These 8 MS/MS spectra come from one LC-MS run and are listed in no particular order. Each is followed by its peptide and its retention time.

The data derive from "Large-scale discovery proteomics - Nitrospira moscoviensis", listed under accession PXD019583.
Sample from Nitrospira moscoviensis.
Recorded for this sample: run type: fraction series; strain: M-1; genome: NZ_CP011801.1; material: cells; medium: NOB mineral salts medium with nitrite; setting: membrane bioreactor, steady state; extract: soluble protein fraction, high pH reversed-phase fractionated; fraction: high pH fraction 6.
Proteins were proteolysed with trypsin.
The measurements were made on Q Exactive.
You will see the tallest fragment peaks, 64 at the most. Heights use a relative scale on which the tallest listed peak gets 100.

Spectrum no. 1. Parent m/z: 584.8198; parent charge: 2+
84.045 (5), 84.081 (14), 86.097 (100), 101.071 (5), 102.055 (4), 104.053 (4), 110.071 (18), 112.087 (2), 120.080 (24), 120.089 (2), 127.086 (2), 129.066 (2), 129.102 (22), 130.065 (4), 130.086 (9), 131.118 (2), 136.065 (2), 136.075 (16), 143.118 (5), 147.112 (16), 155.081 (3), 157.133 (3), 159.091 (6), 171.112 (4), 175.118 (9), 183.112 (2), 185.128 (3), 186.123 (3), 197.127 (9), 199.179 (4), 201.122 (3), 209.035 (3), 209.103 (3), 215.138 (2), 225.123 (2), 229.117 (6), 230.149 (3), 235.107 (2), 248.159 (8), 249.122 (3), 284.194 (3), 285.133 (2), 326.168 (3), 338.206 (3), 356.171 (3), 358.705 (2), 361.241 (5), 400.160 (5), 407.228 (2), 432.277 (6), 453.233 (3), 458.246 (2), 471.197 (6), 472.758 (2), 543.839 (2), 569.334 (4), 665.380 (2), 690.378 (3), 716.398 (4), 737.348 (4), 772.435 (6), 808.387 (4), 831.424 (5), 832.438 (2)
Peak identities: y1 = 147.112, y2 = 248.159, y3 = 361.241, y4 = 432.277, y5 = 569.334, y6 = 716.398, y6++ = 358.705, y7 = 831.424, y8++ = 472.758, b2 = 225.123, b3 = 338.206, b4 = 453.233, b6 = 737.348, b7 = 808.387, y1-H2O = 129.102, y1-NH3 = 130.086, y2-H2O = 230.149, a1 = 84.045, a2 = 197.127, internal-AL-CO = 157.133, internal-AL = 185.128, internal-ID-CO = 201.122, internal-HA = 209.103, internal-LT = 215.138, internal-ID = 229.117, internal-FH = 285.133, internal-FHA = 356.171, internal-DFH = 400.160, internal-DFHA = 471.197, Imm-K-NH3 = 84.081, Imm-L/I = 86.097, Imm-Q = 101.071, Imm-H = 110.071, Imm-F = 120.080
Candidate: [-17.0265]-QLIDFHALTK
Match confidence: 99%
RT (min): 78.6

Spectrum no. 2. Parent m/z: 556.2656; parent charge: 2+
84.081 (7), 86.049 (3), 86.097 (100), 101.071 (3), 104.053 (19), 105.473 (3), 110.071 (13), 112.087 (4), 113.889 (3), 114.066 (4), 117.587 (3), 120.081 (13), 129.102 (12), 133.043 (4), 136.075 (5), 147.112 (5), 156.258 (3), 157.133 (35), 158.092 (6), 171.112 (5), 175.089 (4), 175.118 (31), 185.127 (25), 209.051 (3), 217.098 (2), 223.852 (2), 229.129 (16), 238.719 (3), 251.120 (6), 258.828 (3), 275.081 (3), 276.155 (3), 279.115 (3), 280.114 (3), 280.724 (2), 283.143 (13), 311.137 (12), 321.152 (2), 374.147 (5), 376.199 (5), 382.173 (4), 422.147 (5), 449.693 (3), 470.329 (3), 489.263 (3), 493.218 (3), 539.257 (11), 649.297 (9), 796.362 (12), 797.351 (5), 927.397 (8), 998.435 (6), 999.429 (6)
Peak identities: y1 = 147.112, y2 = 276.155, y4 = 489.263, y5 = 649.297, y6 = 796.362, y7 = 927.397, y8 = 998.435, b2 = 185.127, y1-H2O = 129.102, a2 = 157.133, internal-MF-CO = 251.120, internal-C[+57.0215]N = 275.081, internal-MF = 279.115, internal-C[+57.0215]NV = 374.147, internal-FC[+57.0215]N = 422.147, Imm-K-NH3 = 84.081, Imm-L/I = 86.097, Imm-M = 104.053, Imm-F = 120.081, Imm-C(cam) = 133.043
Candidate: IAMFC[+57.0215]NVEK
Match confidence: 99%
RT (min): 43.7

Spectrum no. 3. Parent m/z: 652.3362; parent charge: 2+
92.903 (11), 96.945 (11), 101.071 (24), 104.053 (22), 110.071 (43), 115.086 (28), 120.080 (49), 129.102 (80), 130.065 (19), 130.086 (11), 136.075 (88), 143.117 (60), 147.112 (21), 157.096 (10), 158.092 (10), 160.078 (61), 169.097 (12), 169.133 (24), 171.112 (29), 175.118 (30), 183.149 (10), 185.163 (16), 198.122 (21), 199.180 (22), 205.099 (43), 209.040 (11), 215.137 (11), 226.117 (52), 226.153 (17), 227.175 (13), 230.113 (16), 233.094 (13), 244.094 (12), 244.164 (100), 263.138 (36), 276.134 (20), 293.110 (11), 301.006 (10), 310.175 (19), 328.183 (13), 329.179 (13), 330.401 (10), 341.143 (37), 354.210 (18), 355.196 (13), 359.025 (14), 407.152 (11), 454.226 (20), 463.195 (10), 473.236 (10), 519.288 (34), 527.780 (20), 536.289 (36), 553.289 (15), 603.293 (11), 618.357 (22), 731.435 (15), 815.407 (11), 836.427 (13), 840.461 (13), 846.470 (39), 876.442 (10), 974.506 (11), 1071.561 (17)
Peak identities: y1 = 147.112, y2 = 244.164, y4 = 519.288, y5 = 618.357, y6 = 731.435, y7 = 846.470, y9++ = 536.289, b2 = 233.094, y1-H2O = 129.102, y1-NH3 = 130.086, y2-H2O = 226.153, y3-H2O = 354.210, y3-NH3 = 355.196, y9-NH3++ = 527.780, a2 = 205.099, internal-DLV = 328.183, internal-PQD = 341.143, internal-PQDL = 454.226, Imm-Q = 101.071, Imm-M = 104.053, Imm-F = 120.080
Candidate: MTPQDLVFQPK
Match confidence: 99%
RT (min): 62.1

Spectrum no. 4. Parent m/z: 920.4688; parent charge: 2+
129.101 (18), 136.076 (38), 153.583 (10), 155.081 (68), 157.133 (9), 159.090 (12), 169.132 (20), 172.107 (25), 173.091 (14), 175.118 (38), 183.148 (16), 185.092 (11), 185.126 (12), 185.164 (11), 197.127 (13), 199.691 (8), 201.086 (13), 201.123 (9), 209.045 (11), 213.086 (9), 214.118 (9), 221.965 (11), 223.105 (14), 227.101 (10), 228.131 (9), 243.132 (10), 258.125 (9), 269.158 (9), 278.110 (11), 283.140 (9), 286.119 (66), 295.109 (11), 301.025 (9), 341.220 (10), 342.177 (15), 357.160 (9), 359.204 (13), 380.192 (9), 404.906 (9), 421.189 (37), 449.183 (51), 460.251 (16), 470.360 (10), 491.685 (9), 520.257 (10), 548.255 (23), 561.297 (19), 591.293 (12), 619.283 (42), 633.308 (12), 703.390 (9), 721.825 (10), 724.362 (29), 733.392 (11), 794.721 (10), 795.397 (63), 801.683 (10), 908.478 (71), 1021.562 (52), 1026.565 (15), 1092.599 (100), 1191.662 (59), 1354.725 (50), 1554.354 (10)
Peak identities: y1 = 175.118, y3 = 359.204, y4 = 460.251, y5 = 561.297, y6 = 724.362, y7 = 795.397, y8 = 908.478, y9 = 1021.562, y10 = 1092.599, y11 = 1191.662, y12 = 1354.725, b2 = 201.086, y3-NH3 = 342.177, a2 = 173.091, internal-PG = 155.081, internal-AI-CO = 157.133, internal-PS = 185.092, internal-AI = 185.126, internal-EP = 227.101, internal-PGM = 286.119, internal-MY = 295.109, internal-PGMY = 449.183, internal-PGMYV = 548.255, Imm-Y = 136.076
Candidate: AEPGMYVAILAYTTPSR
Match confidence: 99%
RT (min): 90.8

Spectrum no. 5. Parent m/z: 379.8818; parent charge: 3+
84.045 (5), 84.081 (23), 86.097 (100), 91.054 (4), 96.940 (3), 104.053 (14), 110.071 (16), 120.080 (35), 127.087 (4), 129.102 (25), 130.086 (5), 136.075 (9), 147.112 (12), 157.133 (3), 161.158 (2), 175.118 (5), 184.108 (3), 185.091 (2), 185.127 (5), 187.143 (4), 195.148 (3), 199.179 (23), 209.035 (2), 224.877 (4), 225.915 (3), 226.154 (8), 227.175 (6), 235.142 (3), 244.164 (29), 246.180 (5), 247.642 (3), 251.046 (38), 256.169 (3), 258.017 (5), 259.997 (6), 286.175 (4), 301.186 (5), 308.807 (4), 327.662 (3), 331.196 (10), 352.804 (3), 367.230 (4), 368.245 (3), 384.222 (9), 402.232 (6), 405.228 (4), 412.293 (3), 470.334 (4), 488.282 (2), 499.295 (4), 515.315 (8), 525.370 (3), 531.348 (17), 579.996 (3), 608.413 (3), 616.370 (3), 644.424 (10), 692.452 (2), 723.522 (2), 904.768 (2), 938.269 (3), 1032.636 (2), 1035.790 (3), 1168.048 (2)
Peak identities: y1 = 147.112, y2 = 244.164, y3 = 331.196, y4 = 402.232, y5 = 515.315, y1-H2O = 129.102, y1-NH3 = 130.086, y2-H2O = 226.154, y4-H2O = 384.222, internal-TLA = 286.175, Imm-K-NH3 = 84.081, Imm-L/I = 86.097, Imm-M = 104.053, Imm-Y = 136.075
Candidate: MKYVTLASPK
Match confidence: 99%
RT (min): 31.3

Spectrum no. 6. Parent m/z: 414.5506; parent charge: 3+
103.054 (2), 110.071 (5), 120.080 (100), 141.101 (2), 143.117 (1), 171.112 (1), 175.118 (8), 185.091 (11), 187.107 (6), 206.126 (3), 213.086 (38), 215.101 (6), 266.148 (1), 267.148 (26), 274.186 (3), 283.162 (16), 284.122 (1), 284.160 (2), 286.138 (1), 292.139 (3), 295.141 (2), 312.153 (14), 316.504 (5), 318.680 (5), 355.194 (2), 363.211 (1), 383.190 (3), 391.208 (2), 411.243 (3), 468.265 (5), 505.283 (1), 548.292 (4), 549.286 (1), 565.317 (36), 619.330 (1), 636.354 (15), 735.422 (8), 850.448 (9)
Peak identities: y1 = 175.118, y2 = 274.186, y3 = 411.243, y3++ = 206.126, y4 = 468.265, y5 = 565.317, y5++ = 283.162, y6 = 636.354, y6++ = 318.680, y7 = 735.422, y8 = 850.448, y9+++ = 316.504, b2 = 295.141, y5-NH3 = 548.292, y6-NH3 = 619.330, a2 = 267.148, internal-VA-CO = 143.117, internal-VA = 171.112, internal-PD-CO = 185.091, internal-DV-CO = 187.107, internal-PD = 213.086, internal-DV = 215.101, internal-DVA = 286.138, internal-PGH = 292.139, internal-PDV = 312.153, internal-PDVA = 383.190, internal-PGHV = 391.208, Imm-H = 110.071, Imm-F = 120.080
Candidate: FFPDVAPGHVR
Match confidence: 99%
RT (min): 45.0

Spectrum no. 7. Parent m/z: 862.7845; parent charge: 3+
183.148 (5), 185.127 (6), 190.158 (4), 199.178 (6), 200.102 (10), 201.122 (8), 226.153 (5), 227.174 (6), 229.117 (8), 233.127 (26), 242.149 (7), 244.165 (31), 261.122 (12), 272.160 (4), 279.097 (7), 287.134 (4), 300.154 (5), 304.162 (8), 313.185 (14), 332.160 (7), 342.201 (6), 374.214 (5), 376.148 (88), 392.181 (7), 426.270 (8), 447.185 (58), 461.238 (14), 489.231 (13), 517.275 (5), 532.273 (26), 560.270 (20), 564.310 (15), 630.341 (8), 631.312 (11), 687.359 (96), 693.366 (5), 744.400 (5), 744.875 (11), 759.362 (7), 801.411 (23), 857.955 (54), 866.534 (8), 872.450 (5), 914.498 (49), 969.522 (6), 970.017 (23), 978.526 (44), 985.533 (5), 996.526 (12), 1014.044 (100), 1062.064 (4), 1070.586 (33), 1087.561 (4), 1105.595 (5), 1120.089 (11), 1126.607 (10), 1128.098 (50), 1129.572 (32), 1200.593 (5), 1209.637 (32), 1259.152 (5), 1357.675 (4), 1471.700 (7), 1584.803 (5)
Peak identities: y2 = 304.162, y4 = 564.310, y10++ = 630.341, y11++ = 687.359, y12++ = 744.875, y13++ = 801.411, y14++ = 857.955, y15++ = 914.498, y16++ = 978.526, y17++ = 1014.044, y18++ = 1070.586, y19++ = 1128.098, y20++ = 1209.637, b3 = 332.160, b4 = 447.185, b5 = 560.270, b6 = 631.312, b7 = 759.362, b8 = 872.450, b9 = 985.533, y2-NH3 = 287.134, y9-NH3 = 1129.572, y12-NH3 = 1471.700, y13-NH3 = 1584.803, y16-H2O++ = 969.522, y16-NH3++ = 970.017, y18-NH3++ = 1062.064, a5 = 532.273, internal-IA = 185.127, internal-II-CO = 199.178, internal-AQ = 200.102, internal-DI-CO = 201.122, internal-II = 227.174, internal-DI = 229.117, internal-PY-CO = 233.127, internal-QI = 242.149, internal-PY = 261.122, internal-YD = 279.097, internal-DIA = 300.154, internal-IAQ = 313.185, internal-IID = 342.201, internal-PYD = 376.148, internal-YDI = 392.181, internal-IAQI = 426.270, internal-PYDI = 489.231
Candidate: APYDIAQIIIDNLPAREELFER
Match confidence: 99%
RT (min): 103.7

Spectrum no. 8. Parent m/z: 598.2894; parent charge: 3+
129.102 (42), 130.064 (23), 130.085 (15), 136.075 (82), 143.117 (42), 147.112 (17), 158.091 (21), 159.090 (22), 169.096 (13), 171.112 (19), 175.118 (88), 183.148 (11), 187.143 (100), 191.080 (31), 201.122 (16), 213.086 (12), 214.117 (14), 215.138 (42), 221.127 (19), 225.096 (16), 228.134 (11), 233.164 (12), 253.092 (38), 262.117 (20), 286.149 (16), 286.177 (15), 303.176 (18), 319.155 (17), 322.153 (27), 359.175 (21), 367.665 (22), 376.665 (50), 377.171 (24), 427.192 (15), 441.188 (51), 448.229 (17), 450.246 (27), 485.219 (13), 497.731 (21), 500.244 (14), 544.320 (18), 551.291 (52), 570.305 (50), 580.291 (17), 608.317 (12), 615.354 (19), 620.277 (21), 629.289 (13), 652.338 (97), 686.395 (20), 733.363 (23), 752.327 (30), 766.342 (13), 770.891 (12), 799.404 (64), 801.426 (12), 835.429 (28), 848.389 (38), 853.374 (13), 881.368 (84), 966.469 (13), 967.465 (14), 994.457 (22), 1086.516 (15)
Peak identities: y1 = 175.118, y2 = 303.176, y3 = 450.246, y4 = 551.291, y5 = 652.338, y6 = 799.404, y12++ = 770.891, b2 = 253.092, b5++ = 319.155, b6 = 752.327, b6++ = 376.665, b7 = 881.368, b7++ = 441.188, b8 = 994.457, b8++ = 497.731, y1-NH3 = 158.091, y2-NH3 = 286.149, b5-NH3 = 620.277, b6-H2O++ = 367.665, a2 = 225.096, a7 = 853.374, internal-DRLD = 500.244
Candidate: DHDRLDELFTTFQR
Match confidence: 99%
RT (min): 74.9